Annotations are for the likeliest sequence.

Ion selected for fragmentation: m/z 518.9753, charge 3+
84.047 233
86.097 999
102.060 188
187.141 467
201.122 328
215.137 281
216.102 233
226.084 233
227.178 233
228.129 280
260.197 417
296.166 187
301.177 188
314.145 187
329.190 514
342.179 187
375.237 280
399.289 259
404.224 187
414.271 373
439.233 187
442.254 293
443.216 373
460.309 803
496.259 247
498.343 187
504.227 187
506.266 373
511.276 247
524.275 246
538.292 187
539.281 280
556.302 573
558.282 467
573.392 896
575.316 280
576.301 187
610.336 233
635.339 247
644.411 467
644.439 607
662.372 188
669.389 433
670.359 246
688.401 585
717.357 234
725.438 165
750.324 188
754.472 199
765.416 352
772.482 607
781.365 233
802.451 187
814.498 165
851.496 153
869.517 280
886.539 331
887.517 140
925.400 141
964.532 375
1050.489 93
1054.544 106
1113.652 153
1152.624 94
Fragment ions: 260.197 [y2], 187.141 [y3 2+], 460.309 [y4], 573.392 [y5], 644.439 [y6], 772.482 [y7], 886.539 [y8], 1113.652 [y10], 215.137 [b2], 442.254 [b4], 556.302 [b5], 669.389 [b6], 754.472 [y7-H2O], 869.517 [y8-NH3], 662.372 [y12-NH3 2+], 538.292 [b5-H2O], 539.281 [b5-NH3], 765.416 [b7-H2O], 964.532 [b9-H2O], 414.271 [a4], 201.122 [int. LS], 314.145 [int. NQA], 86.097 [imm. L/I]
Candidate: ITNININQALSILK (very strong)
Mods: none
Formula: C69H123N19O21
Precursor error: -6.4 ppm
Share of listed intensity explained: 49%
Cleavages seen: 10 of 13
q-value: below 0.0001
From protein: Kinetochore-associated protein 1 (KNTC1, P50748)
Location: 1544-1557
Protein's organism: Homo sapiens
Residues whose order the peaks leave open: I1-T2, N3-I4, L13-K14

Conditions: Species of origin: Homo sapiens. Sample details: strain: 201B7 induced pluripotent stem cell line (passage 32); material: cell lysate tryptic digest. The protease used was trypsin. Tandem mass spectra were obtained on TripleTOF 5600.